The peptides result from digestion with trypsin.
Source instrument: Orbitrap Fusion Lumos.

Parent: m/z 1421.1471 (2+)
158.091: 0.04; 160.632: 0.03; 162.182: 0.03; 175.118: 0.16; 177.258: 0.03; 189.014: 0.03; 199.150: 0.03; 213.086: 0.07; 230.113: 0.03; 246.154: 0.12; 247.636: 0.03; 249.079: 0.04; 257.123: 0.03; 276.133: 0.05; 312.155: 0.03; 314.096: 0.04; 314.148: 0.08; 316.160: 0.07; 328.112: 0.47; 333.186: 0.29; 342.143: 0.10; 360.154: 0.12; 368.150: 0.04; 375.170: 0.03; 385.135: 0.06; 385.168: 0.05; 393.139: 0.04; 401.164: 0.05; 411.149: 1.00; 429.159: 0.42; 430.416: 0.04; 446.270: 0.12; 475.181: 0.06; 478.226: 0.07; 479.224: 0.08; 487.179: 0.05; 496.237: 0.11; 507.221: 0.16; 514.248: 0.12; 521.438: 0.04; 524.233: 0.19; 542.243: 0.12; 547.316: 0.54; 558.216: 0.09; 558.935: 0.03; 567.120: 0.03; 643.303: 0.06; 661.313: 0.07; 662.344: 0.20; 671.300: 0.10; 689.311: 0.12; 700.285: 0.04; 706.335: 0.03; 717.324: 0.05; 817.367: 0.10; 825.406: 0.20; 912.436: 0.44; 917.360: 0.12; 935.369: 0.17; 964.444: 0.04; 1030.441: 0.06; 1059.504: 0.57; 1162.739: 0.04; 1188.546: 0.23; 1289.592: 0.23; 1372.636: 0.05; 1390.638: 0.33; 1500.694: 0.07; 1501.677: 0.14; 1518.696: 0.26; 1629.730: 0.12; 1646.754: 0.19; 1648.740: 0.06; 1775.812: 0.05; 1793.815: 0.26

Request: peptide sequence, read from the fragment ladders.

Precursor at m/z 1421.1471 and 2+, hence neutral mass 2840.280 Da.

y ions: C-terminus first, starting mass water plus a proton (19.018):
y1 175.118: +156.100 = R
y2 246.154: +71.036 = A
y3 333.186: +87.032 = S
y4 446.270: +113.084 = L/I
y5 547.316: +101.046 = T
y6 662.344: +115.028 = D
y7 825.406: +163.062 = Y
y8 912.436: +87.030 = S
y9 1059.504: +147.068 = F
y10 1188.546: +129.042 = E
y11 1289.592: +101.046 = T
y12 1390.638: +101.046 = T
y13 1518.696: +128.058 = Q
y14 1646.754: +128.058 = Q
y15 1793.815: +147.061 = F
Last y ion to whole peptide (MH+): 1047.47 = a gap (residues unknown)

b ladder, read from the N-terminal end, beginning with a proton (1.007):
b2 213.086: +212.079 = a gap, perhaps D + P
b3 360.154: +147.068 = F
b4 507.221: +147.067 = F
b? 935.369: +428.148 = a gap (residues unknown)

From b 935.369, y 1793.815 and the neutral mass: 113.11 = L/I

Combined: [212.079 Da]FF[428.148 Da]LFQQTTEFSYDTLSAR. These steps give only the mass of each gap. Mass does not tell L from I, so L stands for either.

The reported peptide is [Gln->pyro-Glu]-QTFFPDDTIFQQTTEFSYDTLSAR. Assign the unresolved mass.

Gap 212.079 -> [Gln->pyro-Glu]-QT (212.080)
Gap 428.148 -> PDDT (428.154)
The peptide's calculated mass is 2840.282 Da.

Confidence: 90%
Fragment assignments: 175.118 -> y1+; 246.154 -> y2+; 333.186 -> y3+; 446.270 -> y4+; 547.316 -> y5+; 662.344 -> y6+; 825.406 -> y7+; 912.436 -> y8+; 1059.504 -> y9+; 1188.546 -> y10+; 1289.592 -> y11+; 1390.638 -> y12+; 1518.696 -> y13+; 1646.754 -> y14+; 1793.815 -> y15+; 213.086 -> b2+; 360.154 -> b3+; 507.221 -> b4+; 935.369 -> b8+; 158.091 -> y1-NH3+; 316.160 -> y3-NH3+; 1372.636 -> y12-H2O+; 1500.694 -> y13-H2O+; 1501.677 -> y13-NH3+; 1629.730 -> y14-NH3+; 1775.812 -> y15-H2O+; 342.143 -> b3-H2O+; 917.360 -> b8-H2O+; 1030.441 -> b9-H2O+; 479.224 -> a4+; 230.113 -> internal-QT; 257.123 -> internal-QQ; 276.133 -> internal-FQ; 328.112 -> internal-PDD; 429.159 -> internal-PDDT; 475.181 -> internal-FPDD; 542.243 -> internal-PDDTI; 689.311 -> internal-PDDTIF